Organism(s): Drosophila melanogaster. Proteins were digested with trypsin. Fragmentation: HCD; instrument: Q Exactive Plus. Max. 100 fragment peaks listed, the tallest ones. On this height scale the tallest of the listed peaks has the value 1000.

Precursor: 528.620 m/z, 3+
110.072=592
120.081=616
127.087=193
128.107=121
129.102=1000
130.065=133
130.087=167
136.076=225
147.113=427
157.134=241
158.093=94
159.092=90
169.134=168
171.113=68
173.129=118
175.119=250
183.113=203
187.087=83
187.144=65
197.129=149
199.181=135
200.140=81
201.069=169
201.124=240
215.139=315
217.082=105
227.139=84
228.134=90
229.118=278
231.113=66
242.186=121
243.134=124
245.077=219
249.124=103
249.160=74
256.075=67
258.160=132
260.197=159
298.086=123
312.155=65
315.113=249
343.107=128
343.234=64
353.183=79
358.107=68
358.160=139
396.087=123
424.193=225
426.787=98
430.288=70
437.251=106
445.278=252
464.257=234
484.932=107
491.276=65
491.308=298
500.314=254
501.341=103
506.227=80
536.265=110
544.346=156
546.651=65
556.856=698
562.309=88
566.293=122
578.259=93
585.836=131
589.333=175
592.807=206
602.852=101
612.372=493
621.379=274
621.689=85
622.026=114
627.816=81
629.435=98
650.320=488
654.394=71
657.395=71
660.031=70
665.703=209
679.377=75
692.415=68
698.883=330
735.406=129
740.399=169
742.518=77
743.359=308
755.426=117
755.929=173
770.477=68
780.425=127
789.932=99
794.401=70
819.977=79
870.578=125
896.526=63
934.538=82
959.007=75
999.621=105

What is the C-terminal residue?
K, that is, lysine.

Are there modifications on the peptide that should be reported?
Modified: yes (N-ethylmaleimide on C2).

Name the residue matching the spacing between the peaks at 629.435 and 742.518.
The residue matching the gap of 113.083 is leucine or isoleucine (L/I), residue mass 113.084.

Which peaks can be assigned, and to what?
y_1-H2O = 129.102, y_1-NH3 = 130.087, y_1 = 147.113, y_2-H2O = 242.186, y_2 = 260.197, a_2 = 315.113, b_2 = 343.107, y_8-H2O^2 = 491.308, y_8^2 = 500.314, y_4 = 501.341, y_9^2 = 556.856, y_10-H2O^2 = 612.372, y_10^2 = 621.379, y_5 = 629.435, y_11^2 = 735.406, y_6 = 742.518, y_7 = 870.578, y_8 = 999.621

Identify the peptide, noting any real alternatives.
NC(nem)EIEQLKLQLK [0.99]